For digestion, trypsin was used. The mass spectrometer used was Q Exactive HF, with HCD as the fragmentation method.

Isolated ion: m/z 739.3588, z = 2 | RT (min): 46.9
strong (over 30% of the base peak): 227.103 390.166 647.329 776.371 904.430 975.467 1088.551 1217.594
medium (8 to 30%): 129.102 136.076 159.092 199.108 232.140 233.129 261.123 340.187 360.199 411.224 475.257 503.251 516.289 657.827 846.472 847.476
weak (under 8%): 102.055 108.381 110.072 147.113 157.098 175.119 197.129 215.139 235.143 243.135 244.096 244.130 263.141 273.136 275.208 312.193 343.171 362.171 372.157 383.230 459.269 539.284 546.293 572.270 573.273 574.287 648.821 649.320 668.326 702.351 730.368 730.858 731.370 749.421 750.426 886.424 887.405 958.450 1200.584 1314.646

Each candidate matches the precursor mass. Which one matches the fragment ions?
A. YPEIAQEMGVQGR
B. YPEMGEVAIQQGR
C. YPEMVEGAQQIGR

Candidate A.

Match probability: 99%
Identified fragments: 102.055 = immonium E, 129.102 = GV-CO internal, 136.076 = immonium Y, 157.098 = GV internal, 175.119 = y1, 199.108 = PE-CO internal, 215.139 = EI-CO internal, 227.103 = PE internal, 232.140 = y2, 233.129 = a2, 243.135 = EI internal, 261.123 = b2, 340.187 = PEI internal, 343.171 = y3-NH3, 360.199 = y3, 362.171 = a3, 372.157 = b3-H2O, 390.166 = b3, 411.224 = PEIA internal, 459.269 = y4, 475.257 = a4, 503.251 = b4, 516.289 = y5, 539.284 = PEIAQ internal, 546.293 = a5, 574.287 = b5, 647.329 = y6, 648.821 = y12-H2O++, 649.320 = y12-NH3++, 657.827 = y12++, 668.326 = PEIAQE internal, 702.351 = b6, 776.371 = y7, 886.424 = y8-H2O, 887.405 = y8-NH3, 904.430 = y8, 975.467 = y9, 1088.551 = y10, 1217.594 = y11, 1314.646 = y12